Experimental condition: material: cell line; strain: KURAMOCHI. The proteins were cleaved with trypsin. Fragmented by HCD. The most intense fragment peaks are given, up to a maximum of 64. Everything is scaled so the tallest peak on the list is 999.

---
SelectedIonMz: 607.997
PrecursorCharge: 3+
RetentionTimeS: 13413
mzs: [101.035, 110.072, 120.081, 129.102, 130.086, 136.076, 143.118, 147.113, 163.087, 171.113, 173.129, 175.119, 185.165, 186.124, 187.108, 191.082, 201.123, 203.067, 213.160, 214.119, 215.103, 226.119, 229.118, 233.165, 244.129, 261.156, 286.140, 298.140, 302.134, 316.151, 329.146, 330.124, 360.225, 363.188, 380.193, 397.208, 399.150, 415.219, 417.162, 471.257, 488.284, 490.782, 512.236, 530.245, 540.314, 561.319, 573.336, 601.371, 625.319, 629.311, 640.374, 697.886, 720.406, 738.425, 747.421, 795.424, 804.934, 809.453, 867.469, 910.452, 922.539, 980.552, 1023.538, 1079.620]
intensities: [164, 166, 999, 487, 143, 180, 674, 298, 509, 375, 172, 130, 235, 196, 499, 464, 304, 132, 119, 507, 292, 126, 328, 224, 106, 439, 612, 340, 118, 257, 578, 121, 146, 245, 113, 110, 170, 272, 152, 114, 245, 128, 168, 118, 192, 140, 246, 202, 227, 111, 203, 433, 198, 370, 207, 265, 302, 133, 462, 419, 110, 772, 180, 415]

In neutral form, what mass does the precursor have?
The expression (m/z − 1.00728) × 3 evaluates to 1820.969 Da.

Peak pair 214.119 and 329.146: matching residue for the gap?
It works out to 115.027, which fits aspartate (D) (residue mass 115.027).

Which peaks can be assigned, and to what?
147.113 y(1), 261.156 y(2), 360.225 y(3), 488.284 y(4), 601.371 y(5), 738.425 y(6), 867.469 y(7), 980.552 y(8), 490.782 y(8)^2, 1079.620 y(9), 540.314 y(9)^2, 640.374 y(11)^2, 697.886 y(12)^2, 747.421 y(13)^2, 804.934 y(14)^2, 101.035 b(1), 214.119 b(2), 329.146 b(3), 129.102 y(1)-18, 130.086 y(1)-17, 244.129 y(2)-17, 471.257 y(4)-17, 186.124 a(2), 298.140 int DSL-18, 302.134 int VDS, 316.151 int DSL, 380.193 int IEH, 415.219 int VDSL, 417.162 int DVDS, 110.072 imm H

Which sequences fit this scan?
(carb)-GLDVDSLVIEHIQVNK
ID confidence: secure, 99%